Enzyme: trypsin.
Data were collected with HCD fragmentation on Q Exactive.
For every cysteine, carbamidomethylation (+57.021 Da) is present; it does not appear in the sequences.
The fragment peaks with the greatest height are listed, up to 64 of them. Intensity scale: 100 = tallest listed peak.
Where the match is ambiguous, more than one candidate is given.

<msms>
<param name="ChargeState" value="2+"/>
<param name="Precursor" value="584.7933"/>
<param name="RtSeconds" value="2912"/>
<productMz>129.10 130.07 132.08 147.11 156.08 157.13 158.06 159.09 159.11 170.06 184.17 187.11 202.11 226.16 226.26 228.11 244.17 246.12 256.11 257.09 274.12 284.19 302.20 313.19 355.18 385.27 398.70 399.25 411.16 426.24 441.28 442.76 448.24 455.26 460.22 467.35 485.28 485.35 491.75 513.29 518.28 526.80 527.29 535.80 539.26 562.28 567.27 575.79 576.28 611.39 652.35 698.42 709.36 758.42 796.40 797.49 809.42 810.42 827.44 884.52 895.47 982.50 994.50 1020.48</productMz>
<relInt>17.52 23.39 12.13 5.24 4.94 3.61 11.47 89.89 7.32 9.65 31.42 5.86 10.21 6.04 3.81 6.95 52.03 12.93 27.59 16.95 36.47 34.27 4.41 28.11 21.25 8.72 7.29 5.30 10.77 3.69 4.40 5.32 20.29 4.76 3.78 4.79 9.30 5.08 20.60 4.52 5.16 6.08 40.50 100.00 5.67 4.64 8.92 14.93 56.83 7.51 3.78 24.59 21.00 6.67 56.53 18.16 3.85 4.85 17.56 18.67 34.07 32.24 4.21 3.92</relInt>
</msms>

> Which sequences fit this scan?
WSVSGLKS[Phospho]PK, probability 99%

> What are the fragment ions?
mz,ion
535.80,precursor-H3PO4^2
159.09,imm. W
576.28,precursor-NH3^2
796.40,y7
244.17,y2
274.12,b2
895.47,y8
982.50,y9
313.19,y3-H3PO4
256.11,b2-H2O
698.42,y7-H3PO4
355.18,b3-H2O
709.36,y6
491.75,y9^2
448.24,y8^2
884.52,y9-H3PO4
797.49,y8-H3PO4
827.44,b8-H3PO4
129.10,y1-H2O
575.79,precursor-H2O^2
246.12,a2
411.16,y3
611.39,y6-H3PO4
159.11,int. SV-CO
398.70,y7^2
758.42,b7
226.16,y2-H2O
187.11,int. SV
539.26,y4
442.76,y9-H3PO4^2
399.25,y8-H3PO4^2
147.11,y1
441.28,y4-H3PO4
460.22,b4
652.35,y5

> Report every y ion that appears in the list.
y1, y2, y3, y4, y5, y6, y7, y8 and y9.

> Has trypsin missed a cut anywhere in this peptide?
The chain stayed uncut after K7, which makes 1.